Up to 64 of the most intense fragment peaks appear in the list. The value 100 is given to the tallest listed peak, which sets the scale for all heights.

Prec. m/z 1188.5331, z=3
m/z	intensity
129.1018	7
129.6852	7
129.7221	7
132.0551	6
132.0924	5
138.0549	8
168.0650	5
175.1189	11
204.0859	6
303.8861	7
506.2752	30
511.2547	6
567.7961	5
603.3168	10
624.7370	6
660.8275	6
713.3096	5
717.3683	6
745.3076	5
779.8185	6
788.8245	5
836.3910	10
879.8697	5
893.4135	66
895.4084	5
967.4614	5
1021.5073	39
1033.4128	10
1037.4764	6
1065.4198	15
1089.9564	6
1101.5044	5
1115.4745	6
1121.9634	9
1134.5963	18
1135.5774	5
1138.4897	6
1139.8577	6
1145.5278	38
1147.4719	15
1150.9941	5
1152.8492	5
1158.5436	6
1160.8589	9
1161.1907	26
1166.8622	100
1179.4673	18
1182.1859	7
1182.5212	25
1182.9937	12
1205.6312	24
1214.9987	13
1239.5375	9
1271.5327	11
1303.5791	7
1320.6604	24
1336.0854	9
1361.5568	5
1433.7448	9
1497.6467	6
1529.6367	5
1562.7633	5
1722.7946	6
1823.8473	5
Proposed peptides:
  QEM(ox)MEYRHQIQSYTC(cam)EIDALKGTNDSLMR | about even
  QEMM(ox)EYRHQIQSYTC(cam)EIDALKGTNDSLMR | about even
Localization is not certain.
From protein: Desmin (DES, P17661) | Organism: Homo sapiens | Observed mass: 3562.577 Da
Peak annotations, assuming the first:
mz,ion
175.12,y1
506.28,y4
511.25,y9 2+
567.80,y10 2+
603.32,y11 2+
660.83,y12 2+
717.37,y13 2+
836.39,y7
893.41,y8
1021.51,y9
1037.48,y18 2+
1101.50,y19 2+
1134.60,y10
1182.52,p-H2O 3+
1205.63,y11
1320.66,y12
1336.09,b21 2+
1433.74,y13
1562.76,y14
1722.79,y15
1823.85,y16

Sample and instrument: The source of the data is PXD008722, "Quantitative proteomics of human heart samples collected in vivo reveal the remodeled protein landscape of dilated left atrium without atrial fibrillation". The sample under study is from Homo sapiens. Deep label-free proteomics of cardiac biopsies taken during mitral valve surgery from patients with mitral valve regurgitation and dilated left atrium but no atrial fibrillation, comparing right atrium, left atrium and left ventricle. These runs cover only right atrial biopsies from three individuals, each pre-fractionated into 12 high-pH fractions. The protease here was trypsin. Instrument: Q Exactive (fragmentation by HCD).